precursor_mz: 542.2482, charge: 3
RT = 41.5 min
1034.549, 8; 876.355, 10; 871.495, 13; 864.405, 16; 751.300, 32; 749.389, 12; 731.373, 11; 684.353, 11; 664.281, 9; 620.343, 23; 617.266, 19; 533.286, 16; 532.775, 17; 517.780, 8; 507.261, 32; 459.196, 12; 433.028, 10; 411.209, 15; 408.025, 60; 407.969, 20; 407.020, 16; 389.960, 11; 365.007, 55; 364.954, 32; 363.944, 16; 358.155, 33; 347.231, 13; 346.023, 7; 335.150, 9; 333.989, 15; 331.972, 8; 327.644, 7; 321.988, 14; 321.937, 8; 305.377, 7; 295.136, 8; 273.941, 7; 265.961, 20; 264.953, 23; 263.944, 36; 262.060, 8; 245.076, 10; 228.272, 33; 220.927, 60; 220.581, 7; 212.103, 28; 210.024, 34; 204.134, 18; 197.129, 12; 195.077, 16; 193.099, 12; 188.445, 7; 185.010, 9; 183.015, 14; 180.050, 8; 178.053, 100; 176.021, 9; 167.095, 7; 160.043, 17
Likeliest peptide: [+57.0215]-YHTSASGDELC[+57.0215]SLK (45%); or YH[+57.0215]TSASGDELC[+57.0215]SLK (30%)
These differ only in where the modification sits.
Fragment assignments under the best match: 193.099 is a1, 347.231 is y3, 358.155 is b2, 459.196 is b3, 507.261 is y4, 617.266 is b5, 620.343 is y5, 731.373 is y6-H2O, 749.389 is y6, 864.405 is y7, 876.355 is b8

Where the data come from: Organism of origin: Temnothorax nylanderi. Proteins were subjected to digestion with trypsin. For these measurements the instrument was Q Exactive HF and fragmentation was done by HCD.